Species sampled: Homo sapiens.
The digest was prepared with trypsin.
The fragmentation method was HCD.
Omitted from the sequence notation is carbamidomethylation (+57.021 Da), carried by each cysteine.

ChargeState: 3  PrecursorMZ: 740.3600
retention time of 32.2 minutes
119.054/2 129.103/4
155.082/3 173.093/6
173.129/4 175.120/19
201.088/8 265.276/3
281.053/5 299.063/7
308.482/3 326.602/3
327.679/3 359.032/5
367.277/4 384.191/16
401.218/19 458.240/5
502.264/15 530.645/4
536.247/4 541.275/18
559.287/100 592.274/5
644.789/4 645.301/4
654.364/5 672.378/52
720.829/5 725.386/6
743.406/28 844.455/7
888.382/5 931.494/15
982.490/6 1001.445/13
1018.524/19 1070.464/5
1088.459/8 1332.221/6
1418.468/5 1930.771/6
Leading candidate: AEEGGRQSGESLSSTALGTPER
Estimated confidence: near certain
Formula: C88H147N29O38
Theoretical neutral mass: 2218.0462 Da
Backbone bonds with an ion: 12 of 21
Source protein: Transcription factor SOX-5 (SOX5, P35711)
Neutral mass: 2218.058 Da
Peak annotations:
119.054/2[unassigned] 129.103/4[unassigned]
155.082/3[unassigned] 173.093/6[a(2)]
173.129/4[unassigned] 175.120/19[y(1)]
201.088/8[b(2)] 265.276/3[unassigned]
281.053/5[unassigned] 299.063/7[unassigned]
308.482/3[unassigned] 326.602/3[unassigned]
327.679/3[y(6)-H2O(2+)] 359.032/5[unassigned]
367.277/4[unassigned] 384.191/16[y(3)-NH3]
401.218/19[y(3)] 458.240/5[unassigned]
502.264/15[y(4)] 530.645/4[unassigned]
536.247/4[unassigned] 541.275/18[y(5)-H2O]
559.287/100[y(5)] 592.274/5[b(12)-H2O(2+)]
644.789/4[b(13)(2+)] 645.301/4[unassigned]
654.364/5[y(6)-H2O] 672.378/52[y(6)]
720.829/5[unassigned] 725.386/6[y(7)-H2O]
743.406/28[y(7)] 844.455/7[y(8)]
888.382/5[unassigned] 931.494/15[y(9)]
982.490/6[unassigned] 1001.445/13[b(10)]
1018.524/19[y(10)] 1070.464/5[b(11)-H2O]
1088.459/8[b(11)] 1332.221/6[unassigned]
1418.468/5[unassigned] 1930.771/6[unassigned]